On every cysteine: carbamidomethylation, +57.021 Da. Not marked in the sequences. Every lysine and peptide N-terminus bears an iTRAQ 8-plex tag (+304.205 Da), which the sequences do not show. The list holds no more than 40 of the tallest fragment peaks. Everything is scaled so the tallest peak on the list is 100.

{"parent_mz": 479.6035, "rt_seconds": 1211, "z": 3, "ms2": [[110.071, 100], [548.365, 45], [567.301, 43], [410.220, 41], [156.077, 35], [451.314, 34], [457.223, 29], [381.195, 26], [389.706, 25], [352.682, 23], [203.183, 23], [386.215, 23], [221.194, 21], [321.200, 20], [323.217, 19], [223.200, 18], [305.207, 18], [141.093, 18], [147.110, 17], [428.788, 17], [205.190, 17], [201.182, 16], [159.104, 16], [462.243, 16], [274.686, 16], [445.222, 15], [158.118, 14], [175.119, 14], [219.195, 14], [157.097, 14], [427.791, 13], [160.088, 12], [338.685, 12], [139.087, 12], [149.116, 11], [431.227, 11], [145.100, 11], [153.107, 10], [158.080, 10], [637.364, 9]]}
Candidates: {"FDHGQPK": "90%"}
Molecular formula: C51[13C]14H101N17[15N]2O17
Calculated monoisotopic mass: 1435.8033 Da
Precursor error: -10.2 ppm
Intensity explained: 37%
Backbone bonds with an ion: 5 of 6
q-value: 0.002
Observed mass: 1435.789 Da
Order taken from the database: F1-D2
Peak assignments: 110.071 (immonium H); 274.686 (y2²⁺); 305.207 (tag ion); 352.682 (b3²⁺); 381.195 (b4²⁺); 445.222 (b5²⁺); 451.314 (y1); 548.365 (y2); 567.301 (b2)

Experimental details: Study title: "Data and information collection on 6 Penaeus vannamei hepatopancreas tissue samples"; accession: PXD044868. Source species: Penaeus vannamei. Protease: trypsin. Tandem mass spectra were obtained on Q Exactive HF.